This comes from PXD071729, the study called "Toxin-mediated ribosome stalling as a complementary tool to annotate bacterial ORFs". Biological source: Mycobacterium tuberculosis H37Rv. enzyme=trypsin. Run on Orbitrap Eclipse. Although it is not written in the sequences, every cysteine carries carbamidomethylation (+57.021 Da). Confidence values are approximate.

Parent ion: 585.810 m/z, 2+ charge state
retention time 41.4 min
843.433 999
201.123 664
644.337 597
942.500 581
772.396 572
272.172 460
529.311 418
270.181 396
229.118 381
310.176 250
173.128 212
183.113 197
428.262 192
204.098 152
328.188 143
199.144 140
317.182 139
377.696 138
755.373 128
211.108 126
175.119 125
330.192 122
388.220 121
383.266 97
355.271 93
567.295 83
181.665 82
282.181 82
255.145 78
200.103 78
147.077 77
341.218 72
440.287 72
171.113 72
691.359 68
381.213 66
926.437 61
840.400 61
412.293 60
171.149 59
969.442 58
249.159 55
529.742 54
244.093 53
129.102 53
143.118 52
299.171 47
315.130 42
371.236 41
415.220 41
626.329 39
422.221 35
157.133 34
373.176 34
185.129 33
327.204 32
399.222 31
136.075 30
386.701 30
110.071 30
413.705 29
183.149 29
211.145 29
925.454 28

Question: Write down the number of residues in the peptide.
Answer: Residue count: 11.

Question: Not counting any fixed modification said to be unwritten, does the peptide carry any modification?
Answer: No modification to report.

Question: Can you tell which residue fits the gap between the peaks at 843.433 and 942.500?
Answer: The match is valine (V): gap 99.067, residue mass 99.068.

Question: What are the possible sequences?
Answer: EVVAQDTGVPR
Reliability: confident

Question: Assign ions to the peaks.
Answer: 175.119 [y1] | 272.172 [y2] | 371.236 [y3] | 428.262 [y4] | 529.311 [y5] | 644.337 [y6] | 772.396 [y7] | 386.701 [y7++] | 843.433 [y8] | 422.221 [y8++] | 942.500 [y9] | 229.118 [b2] | 328.188 [b3] | 399.222 [b4] | 255.145 [y2-NH3] | 626.329 [y6-H2O] | 755.373 [y7-NH3] | 377.696 [y7-H2O++] | 413.705 [y8-NH3++] | 211.108 [b2-H2O] | 310.176 [b3-H2O] | 381.213 [b4-H2O] | 201.123 [a2] | 143.118 [internal VA-CO] | 171.113 [internal VA] | 171.149 [internal VV-CO] | 199.144 [internal VV] | 200.103 [internal AQ] | 244.093 [internal QD] | 270.181 [internal VVA] | 299.171 [internal VAQ] | 315.130 [internal AQD]

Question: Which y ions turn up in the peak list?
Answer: y1, y2, y3, y4, y5, y6, y7, y8 and y9.

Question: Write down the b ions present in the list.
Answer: b2, b3 and b4.

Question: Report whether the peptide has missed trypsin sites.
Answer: None present.

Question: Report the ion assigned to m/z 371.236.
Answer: m/z 371.236: y3, the last 3 residues (VPR), charge 1+.